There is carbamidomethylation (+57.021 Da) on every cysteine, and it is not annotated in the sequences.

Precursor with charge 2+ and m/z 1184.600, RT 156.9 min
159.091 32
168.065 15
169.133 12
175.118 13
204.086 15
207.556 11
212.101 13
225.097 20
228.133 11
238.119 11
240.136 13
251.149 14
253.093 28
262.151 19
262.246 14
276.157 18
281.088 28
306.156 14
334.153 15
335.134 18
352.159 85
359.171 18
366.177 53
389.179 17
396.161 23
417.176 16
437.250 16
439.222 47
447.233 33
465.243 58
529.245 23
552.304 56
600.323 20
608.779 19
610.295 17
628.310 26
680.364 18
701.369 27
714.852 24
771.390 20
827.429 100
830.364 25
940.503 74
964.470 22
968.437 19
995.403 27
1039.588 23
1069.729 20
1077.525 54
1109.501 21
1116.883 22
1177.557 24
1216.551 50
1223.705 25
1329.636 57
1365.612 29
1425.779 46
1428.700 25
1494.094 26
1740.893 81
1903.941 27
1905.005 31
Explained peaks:
827.429,y6
352.159,b3
1740.893,y15
940.503,y7
465.243,b4
1329.636,b12
552.304,y4
366.177,internal N[Deamidated]HL
1216.551,b11
439.222,y3
1425.779,y12
447.233,b4-H2O
253.093,internal N[Deamidated]H
1903.941,y16
628.310,b5
830.364,b7
1223.705,y10
1428.700,b13
714.852,b13²⁺
1039.588,y8
529.245,internal N[Deamidated]HLY
225.097,internal N[Deamidated]H-CO
771.390,b14²⁺
608.779,b11²⁺
335.134,b3-NH3
680.364,y5
276.157,y2
610.295,b5-H2O
437.250,a4
334.153,b3-H2O
251.149,internal HL
Potential peptides:
* VN[Deamidated]HLYSDLSDALVIFQLYEK 90%
Explained intensity: 64%
Cleavages seen: 14 of 19
Source protein: Plastin-2 (LCP1, P13796)
Location: 413-432
Stretches of unproven order: V1-H3, S6-D7, S9-D10, E19-K20

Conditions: Sample organism: Homo sapiens. Recorded for this sample: material: monocyte culture supernatant (secretome); method: SDS-PAGE in-gel digest, nanoLC-MS/MS Q Exactive HCD, label-free. Cleaved with trypsin. The spectra were recorded with HCD fragmentation.